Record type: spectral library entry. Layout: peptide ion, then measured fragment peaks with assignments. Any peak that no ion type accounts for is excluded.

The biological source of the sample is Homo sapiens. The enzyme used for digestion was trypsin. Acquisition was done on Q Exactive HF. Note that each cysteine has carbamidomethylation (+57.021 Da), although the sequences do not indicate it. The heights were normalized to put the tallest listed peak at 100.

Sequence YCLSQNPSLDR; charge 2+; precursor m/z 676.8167
175.120	53	y1
216.097	16	internal-SQ
296.107	19	a2
324.101	66	b2
587.311	64	y5
701.348	32	y6
829.424	28	y7
916.435	100	y8
1029.523	97	y9
ID confidence: high

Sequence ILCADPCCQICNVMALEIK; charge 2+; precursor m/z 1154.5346
147.113	28	y1
199.180	36	a2
227.174	28	b2
260.197	33	y2
314.170	32	internal-ALE
345.158	15	internal-LCA
347.101	100	internal-CAD
371.229	20	y3-H2O
387.206	34	b3
389.241	18	y3
418.120	14	internal-PCC
460.188	20	internal-LCAD
502.326	23	y4
573.268	14	b5
573.357	31	y5
659.263	18	internal-PCCQI
704.408	29	y6
917.505	12	y8
1190.640	18	y10
1318.700	11	y11
1735.810	20	y14
ID confidence: high

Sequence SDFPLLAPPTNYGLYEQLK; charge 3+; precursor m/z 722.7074
147.113	26	y1
203.065	7	b2
242.186	9	y2-H2O
260.196	45	y2
324.226	16	internal-PLL
332.125	100	b3-H2O
395.260	10	internal-PLLA
410.204	8	internal-PPTN
447.183	9	b4
517.299	5	y4
560.264	5	b5
680.364	20	y5
703.365	11	y12-NH3++
711.874	32	y12++
744.379	7	b7
793.436	6	y6
850.457	22	y7
1013.508	8	y8
1127.558	6	y9
1325.666	12	y11
1422.754	5	y12
ID confidence: high